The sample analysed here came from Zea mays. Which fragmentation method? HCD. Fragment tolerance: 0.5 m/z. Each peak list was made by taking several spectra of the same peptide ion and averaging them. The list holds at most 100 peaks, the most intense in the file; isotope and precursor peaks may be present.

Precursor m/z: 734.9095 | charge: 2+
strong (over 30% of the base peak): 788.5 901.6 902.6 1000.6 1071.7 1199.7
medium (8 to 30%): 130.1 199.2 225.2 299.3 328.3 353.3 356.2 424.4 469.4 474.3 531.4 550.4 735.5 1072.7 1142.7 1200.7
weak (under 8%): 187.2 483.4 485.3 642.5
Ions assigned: 474.3 y4; 531.4 y5 +G; 788.5 y7 +EQ; 901.6 y8 +L; 1000.6 y9 +V; 1071.7 y10 +A; 1142.7 y11 +A; 1199.7 y12 +G; 469.4 b6; 642.5 y6-NH3; 550.4 b7-H2O; 299.3 a4; 902.6 y8 13C; 1072.7 y10 13C; 1200.7 y12 13C
First choice: LGVGAAVLEQGDALR, probability 99%
Mods: none | Formula: C63H109N19O21 | Bonds covered: 8 of 14 | Residues the ladder does not order: L1-V3, E9-Q10, D12-R15